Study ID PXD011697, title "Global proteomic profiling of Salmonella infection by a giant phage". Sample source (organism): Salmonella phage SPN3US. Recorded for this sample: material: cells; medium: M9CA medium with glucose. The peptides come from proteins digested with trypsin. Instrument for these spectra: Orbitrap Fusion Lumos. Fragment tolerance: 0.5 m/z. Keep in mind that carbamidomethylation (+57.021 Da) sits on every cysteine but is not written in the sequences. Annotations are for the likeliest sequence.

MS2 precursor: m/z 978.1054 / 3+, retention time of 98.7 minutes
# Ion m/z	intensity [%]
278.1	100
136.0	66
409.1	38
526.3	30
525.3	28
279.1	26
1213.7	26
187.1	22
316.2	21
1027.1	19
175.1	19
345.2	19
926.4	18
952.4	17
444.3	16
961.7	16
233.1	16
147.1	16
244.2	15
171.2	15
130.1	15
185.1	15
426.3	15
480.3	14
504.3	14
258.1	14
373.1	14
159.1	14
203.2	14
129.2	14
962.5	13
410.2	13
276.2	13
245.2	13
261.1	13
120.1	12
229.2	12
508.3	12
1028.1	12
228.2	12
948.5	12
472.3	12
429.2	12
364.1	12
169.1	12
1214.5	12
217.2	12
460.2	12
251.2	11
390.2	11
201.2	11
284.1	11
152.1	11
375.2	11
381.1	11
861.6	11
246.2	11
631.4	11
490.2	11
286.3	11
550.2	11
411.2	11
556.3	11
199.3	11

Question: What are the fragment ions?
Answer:
* 147.1 = y1 +K
* 276.2 = y2 +E
* 375.2 = y3 +V
* 504.3 = y4 +E
* 526.3 = y8^2+
* 926.4 = y15^2+
* 961.7 = y16^2+ +A
* 1027.1 = y17^2+ +M
* 278.1 = b2 +YN
* 409.1 = b3 +M
* 508.3 = b4 +V
* 130.1 = y1-NH3
* 258.1 = y2-H2O
* 261.1 = b2-NH3
* 490.2 = b4-H2O
* 381.1 = a3
* 136.0 = Imm-Y
* 410.2 = b3 isotope

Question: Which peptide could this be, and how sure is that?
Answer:
1. YNMVGSDIMAGEEYYSAYIRDEVEK (confidence 0.99)

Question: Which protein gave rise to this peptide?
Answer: UvsX protein (SPN3US_0216, G5DEV9), residues 122 to 146.

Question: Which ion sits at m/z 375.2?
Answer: That's y3 at m/z 375.2, in other words the last 3 residues (VEK), charge 1+.